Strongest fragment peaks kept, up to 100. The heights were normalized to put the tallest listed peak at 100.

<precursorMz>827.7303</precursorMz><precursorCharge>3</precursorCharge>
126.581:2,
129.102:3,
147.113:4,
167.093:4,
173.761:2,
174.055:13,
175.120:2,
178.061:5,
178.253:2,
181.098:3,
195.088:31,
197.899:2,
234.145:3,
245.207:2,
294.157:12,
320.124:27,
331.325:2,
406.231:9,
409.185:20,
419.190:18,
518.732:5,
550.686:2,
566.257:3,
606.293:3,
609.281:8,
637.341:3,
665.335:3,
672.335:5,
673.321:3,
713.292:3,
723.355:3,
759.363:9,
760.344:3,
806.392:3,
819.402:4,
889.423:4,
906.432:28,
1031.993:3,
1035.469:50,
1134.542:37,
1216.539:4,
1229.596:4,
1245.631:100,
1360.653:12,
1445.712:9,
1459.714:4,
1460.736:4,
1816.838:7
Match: TW[+31.9898]VFVHSM[+15.9949]PTIVEFSHETASK
Confidence in the match: probable
Monoisotopic mass: 2480.1682 Da
Precursor mass error: +0.3 ppm
Matched intensity: 49%
Protein match: Protein disulfide-isomerase (LOC113501048, A0A7E5WAY7)
Residues: 225-245
Residues whose order the peaks leave open: T1-W2, H6-S7, P9-I11, H16-E17, T18-A19
Peak annotations: 147.113 = y1 | 234.145 = y2 | 406.231 = y4 | 672.335 = y6 | 759.363 = y7 | 906.432 = y8 | 1035.469 = y9 | 1134.542 = y10 | 1445.712 = y13 | 723.355 = y13²⁺ | 1816.838 = y16 | 1031.993 = y18²⁺ | 320.124 = b2 | 419.190 = b3 | 566.257 = b4 | 665.335 = b5 | 889.423 = b7 | 518.732 = b8²⁺ | 129.102 = y1-H2O | 1229.596 = y11-H2O | 1216.539 = b10-H2O | 806.392 = prec-CH4SO³⁺

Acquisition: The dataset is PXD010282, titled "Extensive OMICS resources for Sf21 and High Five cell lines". The study covers Spodoptera frugiperda and Trichoplusia ni. Conditions of this sample: strain: High Five; material: cells; extract: tryptic peptides, high pH reversed-phase prefractionated; method: MaxQuant Andromeda peak list, HCD FTMS. Proteins were proteolysed with trypsin. Multiply charged fragments may be listed at their singly charged m/z, since the data were charge-deconvoluted.